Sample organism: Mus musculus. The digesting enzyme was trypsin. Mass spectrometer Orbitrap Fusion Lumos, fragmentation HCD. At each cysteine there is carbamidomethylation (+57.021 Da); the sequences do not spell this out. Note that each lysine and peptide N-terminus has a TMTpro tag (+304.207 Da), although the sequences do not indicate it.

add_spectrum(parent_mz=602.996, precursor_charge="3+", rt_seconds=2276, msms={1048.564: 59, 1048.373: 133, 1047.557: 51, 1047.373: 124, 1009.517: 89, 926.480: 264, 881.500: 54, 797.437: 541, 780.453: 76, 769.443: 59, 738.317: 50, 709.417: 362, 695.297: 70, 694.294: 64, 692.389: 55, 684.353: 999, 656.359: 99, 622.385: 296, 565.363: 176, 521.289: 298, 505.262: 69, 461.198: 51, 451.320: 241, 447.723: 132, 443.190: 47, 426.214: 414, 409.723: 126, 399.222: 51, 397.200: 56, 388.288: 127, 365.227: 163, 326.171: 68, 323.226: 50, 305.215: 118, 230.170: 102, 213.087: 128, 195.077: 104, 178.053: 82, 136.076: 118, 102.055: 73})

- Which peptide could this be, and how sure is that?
  1. SEYIETASGNK, probability 0.99

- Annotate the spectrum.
  102.06  immonium E
136.08  immonium Y
305.22  intact tag
451.32  y_1+
521.29  b_2+
565.36  y_2+
622.39  y_3+
656.36  a_3+
684.35  b_3+
692.39  y_4-NH3+
709.42  y_4+
769.44  a_4+
780.45  y_5+
797.44  b_4+
881.50  y_6+
926.48  b_5+
1009.52  b_6-H2O+